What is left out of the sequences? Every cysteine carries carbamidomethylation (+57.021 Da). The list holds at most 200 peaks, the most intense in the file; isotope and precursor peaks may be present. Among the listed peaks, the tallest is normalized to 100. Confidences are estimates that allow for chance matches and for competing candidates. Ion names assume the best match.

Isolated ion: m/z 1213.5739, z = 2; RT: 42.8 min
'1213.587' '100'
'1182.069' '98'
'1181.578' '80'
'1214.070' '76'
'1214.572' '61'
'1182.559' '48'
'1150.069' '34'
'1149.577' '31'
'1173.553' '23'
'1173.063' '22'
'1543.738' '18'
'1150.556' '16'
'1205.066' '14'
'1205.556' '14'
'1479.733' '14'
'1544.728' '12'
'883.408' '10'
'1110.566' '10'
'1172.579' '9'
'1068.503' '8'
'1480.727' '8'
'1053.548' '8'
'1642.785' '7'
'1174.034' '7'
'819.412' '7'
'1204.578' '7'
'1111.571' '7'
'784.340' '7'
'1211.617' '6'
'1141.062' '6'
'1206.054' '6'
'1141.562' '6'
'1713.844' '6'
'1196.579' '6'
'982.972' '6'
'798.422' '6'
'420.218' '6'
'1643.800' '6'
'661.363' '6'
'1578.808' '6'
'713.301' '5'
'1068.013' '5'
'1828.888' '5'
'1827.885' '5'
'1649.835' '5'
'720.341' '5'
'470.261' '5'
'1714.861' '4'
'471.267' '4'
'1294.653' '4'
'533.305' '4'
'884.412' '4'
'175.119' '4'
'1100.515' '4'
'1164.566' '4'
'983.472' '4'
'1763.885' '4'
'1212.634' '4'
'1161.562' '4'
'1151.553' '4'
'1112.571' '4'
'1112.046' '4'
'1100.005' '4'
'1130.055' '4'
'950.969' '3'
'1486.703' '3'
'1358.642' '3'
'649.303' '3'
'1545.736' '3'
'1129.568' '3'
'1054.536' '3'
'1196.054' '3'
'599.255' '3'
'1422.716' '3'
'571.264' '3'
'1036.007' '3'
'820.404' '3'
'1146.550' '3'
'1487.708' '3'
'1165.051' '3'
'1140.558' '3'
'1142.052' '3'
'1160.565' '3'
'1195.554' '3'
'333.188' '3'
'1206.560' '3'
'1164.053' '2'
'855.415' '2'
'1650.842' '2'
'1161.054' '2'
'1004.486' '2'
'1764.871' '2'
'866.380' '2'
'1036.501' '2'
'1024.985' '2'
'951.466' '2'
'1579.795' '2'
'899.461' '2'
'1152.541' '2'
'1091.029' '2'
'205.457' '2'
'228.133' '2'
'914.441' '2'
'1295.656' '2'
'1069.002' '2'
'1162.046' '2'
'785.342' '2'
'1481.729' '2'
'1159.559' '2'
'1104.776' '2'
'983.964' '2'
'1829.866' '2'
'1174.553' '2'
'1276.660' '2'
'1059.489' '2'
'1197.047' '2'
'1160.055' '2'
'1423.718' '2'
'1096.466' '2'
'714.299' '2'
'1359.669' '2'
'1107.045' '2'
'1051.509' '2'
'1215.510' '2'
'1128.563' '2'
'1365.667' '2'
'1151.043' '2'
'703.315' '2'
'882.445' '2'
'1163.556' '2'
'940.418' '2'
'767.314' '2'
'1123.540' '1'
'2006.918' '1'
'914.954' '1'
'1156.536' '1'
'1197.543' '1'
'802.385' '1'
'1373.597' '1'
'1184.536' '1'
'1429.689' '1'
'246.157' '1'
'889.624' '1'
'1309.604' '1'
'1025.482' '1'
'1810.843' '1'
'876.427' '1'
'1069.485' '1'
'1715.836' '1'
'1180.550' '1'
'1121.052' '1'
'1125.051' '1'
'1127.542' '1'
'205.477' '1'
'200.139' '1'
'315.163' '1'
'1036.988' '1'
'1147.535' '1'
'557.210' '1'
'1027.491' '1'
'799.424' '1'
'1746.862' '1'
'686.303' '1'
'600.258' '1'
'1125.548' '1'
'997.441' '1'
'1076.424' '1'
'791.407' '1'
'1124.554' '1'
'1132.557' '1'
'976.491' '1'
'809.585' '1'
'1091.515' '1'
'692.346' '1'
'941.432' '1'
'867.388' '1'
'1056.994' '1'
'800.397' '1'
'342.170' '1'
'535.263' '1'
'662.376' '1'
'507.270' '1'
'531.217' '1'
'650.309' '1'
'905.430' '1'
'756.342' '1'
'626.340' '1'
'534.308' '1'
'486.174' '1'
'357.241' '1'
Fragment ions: 175.119 (y1+ +R), 246.157 (y2+ +A), 333.188 (y3+ +S), 420.218 (y4+ +S), 533.305 (y5+ +L), 661.363 (y6+ +Q), 798.422 (y7+ +H), 899.461 (y8+ +T), 1053.548 (y10+ +PG), 1110.566 (y11+ +G), 1211.617 (y12+ +T), 1358.642 (y13+ +M[+15.9949]), 1429.689 (y14+ +A), 1486.703 (y15+ +G), 1543.738 (y16+ +G), 1642.785 (y17+ +V), 1713.844 (y18+ +A), 1827.885 (y19+ +N), 914.441 (y19++), 982.972 (y20++ +H), 1100.005 (y22++ +SM[+15.9949]), 1156.536 (y23++ +I), 228.133 (b2+ +NI), 315.163 (b3+ +S), 599.255 (b5+ +M[+15.9949]H), 713.301 (b6+ +N), 784.340 (b7+ +A), 883.408 (b8+ +V), 940.418 (b9+ +G), 997.441 (b10+ +G), 1068.503 (b11+ +A), 1215.510 (b12+ +M[+15.9949]), 1373.597 (b14+ +TG), 2006.918 (b20+), 882.445 (y8-NH3+), 1294.653 (y13-CH4SO+), 1422.716 (y15-CH4SO+), 1479.733 (y16-CH4SO+), 1578.808 (y17-CH4SO+), 1649.835 (y18-CH4SO+), 1763.885 (y19-CH4SO+), 1810.843 (y19-NH3+), 905.430 (y19-H2O++), 950.969 (y20-CH4SO++), 1068.013 (y22-CH4SO++), 1124.554 (y23-CH4SO++), 1147.535 (y23-H2O++), 535.263 (b5-CH4SO+), 649.303 (b6-CH4SO+), 720.341 (b7-CH4SO+), 767.314 (b7-NH3+), 819.412 (b8-CH4SO+), 866.380 (b8-NH3+), 876.427 (b9-CH4SO+), 1004.486 (b11-CH4SO+), 1309.604 (b14-CH4SO+), 200.139 (a2+), 571.264 (a5+), 756.342 (a7+), 855.415 (a8+), 1204.578 (p-H2O++), 1205.066 (p-NH3++), 486.174 (int. SM[+15.9949]HN), 534.308 (y5+ iso1), 600.258 (b5+ iso1), 650.309 (b6-CH4SO+ iso1), 714.299 (b6+ iso1), 785.342 (b7+ iso1), 799.424 (y7+ iso1), 867.388 (b8-NH3+ iso1), 884.412 (b8+ iso1), 951.466 (y20-CH4SO++ iso1), 983.472 (y20++ iso1), 1100.515 (y22++ iso1), 1111.571 (y11+ iso1), 1112.571 (y11+ iso2), 1125.051 (y23-CH4SO++ iso1), 1125.548 (y23-CH4SO++ iso2), 1295.656 (y13-CH4SO+ iso1), 1423.718 (y15-CH4SO+ iso1), 1480.727 (y16-CH4SO+ iso1), 1481.729 (y16-CH4SO+ iso2), 1487.708 (y15+ iso1), 1544.728 (y16+ iso1), 1545.736 (y16+ iso2), 1643.800 (y17+ iso1), 1650.842 (y18-CH4SO+ iso1), 1714.861 (y18+ iso1), 1828.888 (y19+ iso1)
Call: NISM[+15.9949]HNAVGGAM[+15.9949]TGPGTHQLSSAR (99%)
Modified residues: oxidation on M4 and oxidation on M12; Molecular formula: C97H160N34O35S2; Calculated monoisotopic mass: 2425.1227 Da; Mass error: +4.4 ppm; Explained intensity: 30%; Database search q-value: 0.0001; Protein match: Cyclic AMP-responsive element-binding protein 5 (CREB5, Q02930); Residues the ladder does not order: P15-G16

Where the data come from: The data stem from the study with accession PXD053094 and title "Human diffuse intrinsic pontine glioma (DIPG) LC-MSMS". The sample originates from Homo sapiens. Sample details: material: anti-Flag immunoprecipitate from whole-cell lysate; extract: Flag affinity pull-down, SDS-PAGE gel bands. Enzyme used for proteolysis: trypsin. Fragmentation by HCD; spectra measured on Q Exactive HF.